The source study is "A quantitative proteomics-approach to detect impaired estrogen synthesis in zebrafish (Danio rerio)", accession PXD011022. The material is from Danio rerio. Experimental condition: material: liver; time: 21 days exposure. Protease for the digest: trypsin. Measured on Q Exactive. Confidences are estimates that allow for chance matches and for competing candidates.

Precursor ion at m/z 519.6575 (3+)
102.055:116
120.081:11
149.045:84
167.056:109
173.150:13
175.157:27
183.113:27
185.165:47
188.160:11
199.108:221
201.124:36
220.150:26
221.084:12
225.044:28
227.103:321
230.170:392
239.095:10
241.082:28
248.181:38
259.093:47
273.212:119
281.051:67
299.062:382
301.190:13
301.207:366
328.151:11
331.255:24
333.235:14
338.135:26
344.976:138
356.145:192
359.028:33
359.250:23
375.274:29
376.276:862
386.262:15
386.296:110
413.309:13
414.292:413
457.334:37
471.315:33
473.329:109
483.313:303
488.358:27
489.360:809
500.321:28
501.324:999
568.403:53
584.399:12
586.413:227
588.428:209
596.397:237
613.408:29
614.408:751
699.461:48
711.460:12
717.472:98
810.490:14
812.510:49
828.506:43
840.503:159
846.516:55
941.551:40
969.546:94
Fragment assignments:
y1 +K[TMT6plex]: 376.276
y2 +I: 489.360
y3 +V: 588.428
y4 +E: 717.472
y5 +E: 846.516
b1 +[TMT6plex]-A: 301.207
b2 +I: 414.292
b3 +S: 501.324
b4 +L: 614.408
b5 +P: 711.460
b6 +E: 840.503
b7 +E: 969.546
y1-NH3: 359.250
y4-H2O: 699.461
y5-H2O: 828.506
b3-H2O: 483.313
b4-H2O: 596.397
a1: 273.212
a2: 386.296
a3: 473.329
a4: 586.413
a6: 812.510
a7: 941.551
int. IS-H2O: 183.113
int. PE-CO: 199.108
int. IS: 201.124
int. PE: 227.103
int. EE-H2O: 241.082
int. EE: 259.093
int. PEE-H2O: 338.135
int. PEE: 356.145
imm. E: 102.055
whole tag: 230.170
Best candidate: [TMT6plex]-AISLPEEVIK[TMT6plex] (prob. 99%)
PTMs: a TMT 6/10/11-plex tag on the N-terminus and a TMT 6/10/11-plex tag on K10
Intensity explained: 84%
Bond coverage: 9 of 9
Taxon: Danio rerio
Precursor neutral mass: 1555.951 Da